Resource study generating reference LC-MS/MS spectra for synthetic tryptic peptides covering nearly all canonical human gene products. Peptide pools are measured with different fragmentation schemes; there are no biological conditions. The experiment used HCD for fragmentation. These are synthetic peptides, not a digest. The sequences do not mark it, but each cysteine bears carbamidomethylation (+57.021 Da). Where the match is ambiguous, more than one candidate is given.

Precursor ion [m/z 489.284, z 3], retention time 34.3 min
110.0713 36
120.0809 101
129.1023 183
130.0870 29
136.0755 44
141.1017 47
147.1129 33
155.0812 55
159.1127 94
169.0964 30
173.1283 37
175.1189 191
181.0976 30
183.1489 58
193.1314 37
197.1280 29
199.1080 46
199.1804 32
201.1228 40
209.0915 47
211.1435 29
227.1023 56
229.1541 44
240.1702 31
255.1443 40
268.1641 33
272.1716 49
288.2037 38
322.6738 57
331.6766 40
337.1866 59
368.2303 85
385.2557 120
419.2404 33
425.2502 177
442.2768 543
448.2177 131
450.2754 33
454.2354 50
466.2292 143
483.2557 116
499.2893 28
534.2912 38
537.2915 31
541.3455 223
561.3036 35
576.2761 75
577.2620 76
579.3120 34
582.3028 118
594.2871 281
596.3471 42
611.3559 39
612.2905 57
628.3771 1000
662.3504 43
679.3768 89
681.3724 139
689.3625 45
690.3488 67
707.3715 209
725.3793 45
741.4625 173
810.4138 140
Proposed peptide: EPKEQIISVGPIR
How sure: very high
Chemical formula: C65H112N18O20; Calculated monoisotopic mass: 1464.8300 Da; Share of listed intensity explained: 64%; Bonds covered: 8 of 12; Stretches of unproven order: E1-P2, K3-I6
Fragment annotation: y(1)+ = 175.12 | y(2)+ = 288.20 | y(3)+ = 385.26 | y(3)++ = 193.13 | y(4)+ = 442.28 | y(5)+ = 541.35 | y(6)+ = 628.38 | y(7)+ = 741.46 | b(2)+ = 227.10 | b(6)+ = 725.38 | y(3)-NH3+ = 368.23 | y(4)-NH3+ = 425.25 | y(6)-NH3+ = 611.36 | b(2)-H2O+ = 209.09 | b(3)-H2O+ = 337.19 | b(3)-H2O++ = 169.10 | b(4)-H2O+ = 466.23 | b(5)-H2O+ = 594.29 | b(6)-H2O+ = 707.37 | a(2)+ = 199.11 | int GP = 155.08 | int IS-CO = 173.13 | int PI-CO = 183.15 | int IS = 201.12 | int PI = 211.14 | int GPI = 268.16 | int PKEQ = 483.26 | int KEQI = 499.29